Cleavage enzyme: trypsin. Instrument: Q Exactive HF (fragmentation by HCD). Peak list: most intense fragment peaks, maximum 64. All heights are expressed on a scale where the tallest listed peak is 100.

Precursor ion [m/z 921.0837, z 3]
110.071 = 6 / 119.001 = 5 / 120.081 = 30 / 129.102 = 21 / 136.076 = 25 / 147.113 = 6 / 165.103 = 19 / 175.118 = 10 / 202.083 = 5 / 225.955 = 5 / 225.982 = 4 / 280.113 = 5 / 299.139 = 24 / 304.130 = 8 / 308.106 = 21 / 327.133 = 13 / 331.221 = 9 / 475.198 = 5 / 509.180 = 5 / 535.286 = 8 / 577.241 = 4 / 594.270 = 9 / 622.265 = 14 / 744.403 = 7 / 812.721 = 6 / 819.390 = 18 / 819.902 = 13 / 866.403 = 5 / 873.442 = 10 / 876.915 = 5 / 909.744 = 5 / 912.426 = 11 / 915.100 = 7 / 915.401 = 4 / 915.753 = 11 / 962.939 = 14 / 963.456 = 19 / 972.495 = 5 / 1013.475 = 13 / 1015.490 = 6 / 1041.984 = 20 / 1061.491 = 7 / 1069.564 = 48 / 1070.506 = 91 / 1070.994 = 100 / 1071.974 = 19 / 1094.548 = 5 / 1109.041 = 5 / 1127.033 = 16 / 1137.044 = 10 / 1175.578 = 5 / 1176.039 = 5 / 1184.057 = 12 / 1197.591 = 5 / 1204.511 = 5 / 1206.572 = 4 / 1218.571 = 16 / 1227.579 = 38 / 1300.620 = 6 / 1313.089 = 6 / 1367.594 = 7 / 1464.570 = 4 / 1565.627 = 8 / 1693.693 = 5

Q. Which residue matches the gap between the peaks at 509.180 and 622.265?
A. The match is leucine or isoleucine (L/I): gap 113.085, residue mass 113.084.

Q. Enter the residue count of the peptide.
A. Residues: 24.

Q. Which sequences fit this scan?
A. FC(cam)SNLGGTTADTMC(cam)PILEFEADRR (confidence 99%)

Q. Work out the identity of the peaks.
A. 120.081 immonium F, 175.118 y1, 202.083 SN internal, 280.113 a2, 308.106 b2, 331.221 y2, 475.198 C(cam)SNL internal, 509.180 b4, 594.270 a5, 622.265 b5, 819.390 y13++, 876.915 y14++, 912.426 y15++, 915.401 precursor-NH3+++, 962.939 y16++, 1013.475 y17++, 1041.984 y18++, 1061.491 y19-H2O++, 1070.506 y19++, 1127.033 y20++, 1184.057 y21++, 1218.571 y22-H2O++, 1227.579 y22++